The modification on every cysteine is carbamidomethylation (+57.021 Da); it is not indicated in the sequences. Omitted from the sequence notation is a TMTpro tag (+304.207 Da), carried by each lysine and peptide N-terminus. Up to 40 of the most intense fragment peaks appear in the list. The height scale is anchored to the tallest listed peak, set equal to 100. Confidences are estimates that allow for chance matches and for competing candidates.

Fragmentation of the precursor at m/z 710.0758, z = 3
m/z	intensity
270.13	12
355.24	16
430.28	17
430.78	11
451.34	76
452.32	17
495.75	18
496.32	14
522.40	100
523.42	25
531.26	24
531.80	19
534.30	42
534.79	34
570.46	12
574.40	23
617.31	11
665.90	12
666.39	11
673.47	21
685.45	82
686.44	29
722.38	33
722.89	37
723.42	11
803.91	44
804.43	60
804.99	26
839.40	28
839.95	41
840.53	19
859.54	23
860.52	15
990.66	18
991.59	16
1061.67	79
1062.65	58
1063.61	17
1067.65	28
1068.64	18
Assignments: [(451.34, "y1"), (522.40, "y2"), (685.45, "y3"), (1067.65, "y7"), (534.30, "y7²⁺"), (673.47, "b4"), (859.54, "b5"), (430.28, "b5²⁺"), (990.66, "b6"), (1061.67, "b7"), (531.26, "b7²⁺"), (665.90, "b10²⁺"), (722.89, "b11²⁺"), (804.43, "b12²⁺"), (839.95, "b13²⁺"), (452.32, "y1 iso1"), (523.42, "y2 iso1"), (686.44, "y3 iso1"), (860.52, "b5 iso1"), (1062.65, "b7 iso1"), (1068.64, "y7 iso1")]
Peptide: GVVLWMAPDGLYAK
Posterior probability: 99%
Theoretical neutral mass: 2127.2048 Da
Bond coverage: 8 of 13
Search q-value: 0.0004
Protein match: Interferon regulatory factor 4 (IRF4, Q15306)
Residues: 314-327

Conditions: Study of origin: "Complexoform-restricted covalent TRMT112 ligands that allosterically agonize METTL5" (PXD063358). The specimen is from Homo sapiens. Sample conditions: strain: Ramos; material: cells; extract: streptavidin enrichment of probe-labelled proteins (protein-directed ABPP); method: TMT multiplex, MS3, Orbitrap; multiplexed conditions: DMSO or competitors FWG-1A, FWG-1B, FWG-2A, FWG-2B (50 µM, 3 h) followed by alkyne probes FWG-3A, FWG-3B, FWG-4A, FWG-4B (10 µM, 1 h); fraction: 01. Proteolytic enzyme: trypsin. Method used for fragmentation: CID. Expect fragment mass errors of up to 0.5 m/z.